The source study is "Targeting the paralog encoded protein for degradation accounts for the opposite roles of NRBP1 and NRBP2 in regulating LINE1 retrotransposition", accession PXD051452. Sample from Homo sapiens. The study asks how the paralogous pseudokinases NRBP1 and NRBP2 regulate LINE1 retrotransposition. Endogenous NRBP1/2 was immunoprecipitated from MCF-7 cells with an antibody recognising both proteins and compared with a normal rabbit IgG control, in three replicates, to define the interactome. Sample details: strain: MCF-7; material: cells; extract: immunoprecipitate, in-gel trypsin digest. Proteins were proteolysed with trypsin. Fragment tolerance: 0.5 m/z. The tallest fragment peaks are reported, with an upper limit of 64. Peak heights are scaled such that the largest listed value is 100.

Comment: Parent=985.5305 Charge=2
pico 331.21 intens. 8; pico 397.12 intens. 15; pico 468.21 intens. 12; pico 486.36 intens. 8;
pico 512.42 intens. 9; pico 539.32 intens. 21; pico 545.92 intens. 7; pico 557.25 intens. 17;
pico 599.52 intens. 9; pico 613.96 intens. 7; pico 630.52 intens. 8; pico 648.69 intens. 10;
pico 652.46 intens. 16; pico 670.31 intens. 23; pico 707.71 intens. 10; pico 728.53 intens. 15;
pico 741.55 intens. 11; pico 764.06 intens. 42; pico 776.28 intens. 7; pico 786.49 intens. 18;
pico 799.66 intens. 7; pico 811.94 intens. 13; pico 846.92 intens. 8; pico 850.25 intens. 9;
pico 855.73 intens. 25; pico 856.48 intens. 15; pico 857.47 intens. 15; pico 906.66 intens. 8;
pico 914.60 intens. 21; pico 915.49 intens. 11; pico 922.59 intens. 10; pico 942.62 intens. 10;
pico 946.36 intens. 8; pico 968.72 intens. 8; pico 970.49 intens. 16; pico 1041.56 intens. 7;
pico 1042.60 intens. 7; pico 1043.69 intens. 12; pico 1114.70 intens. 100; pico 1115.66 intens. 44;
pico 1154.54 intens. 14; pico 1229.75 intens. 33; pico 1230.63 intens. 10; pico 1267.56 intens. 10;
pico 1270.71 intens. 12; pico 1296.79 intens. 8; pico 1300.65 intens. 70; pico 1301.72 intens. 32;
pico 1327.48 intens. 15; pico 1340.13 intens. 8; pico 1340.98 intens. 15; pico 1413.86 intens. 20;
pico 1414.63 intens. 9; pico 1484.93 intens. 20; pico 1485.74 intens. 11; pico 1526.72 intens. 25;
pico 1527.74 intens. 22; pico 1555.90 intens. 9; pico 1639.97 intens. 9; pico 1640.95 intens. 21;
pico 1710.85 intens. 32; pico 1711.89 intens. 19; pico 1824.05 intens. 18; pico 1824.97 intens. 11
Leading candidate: ASLE(me)AAIADAEQRGELAIK [90%]
Modified residues: methylation on E4
Formula: C84H144N24O30
Theoretical neutral mass: 1969.0480 Da
Intensity explained: 71%
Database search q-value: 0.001
Protein's organism: Homo sapiens
Residues whose order the peaks leave open: A1-S2, G14-E15
Identified fragments:
ion	m/z
y_3	331.21
y_6	630.52
y_7	786.49
y_8	914.60
y_9	1043.69
y_10	1114.70
y_11	1229.75
y_12	1300.65
y_13	1413.86
y_13²⁺	707.71
y_14	1484.93
y_15	1555.90
y_16²⁺	850.25
y_17²⁺	906.66
b_5	486.36
b_6	557.25
b_7	670.31
b_8	741.55
b_9	856.48
b_15	1526.72
b_15²⁺	764.06
b_16	1639.97
b_17	1710.85
b_18	1824.05
b_4-H2O	397.12
b_5-H2O	468.21
b_6-H2O	539.32
b_7-H2O	652.46
y_8 M+1	915.49
y_10 M+1	1115.66
y_11 M+1	1230.63
y_12 M+1	1301.72
y_14 M+1	1485.74
b_15 M+1	1527.74
b_17 M+1	1711.89
b_18 M+1	1824.97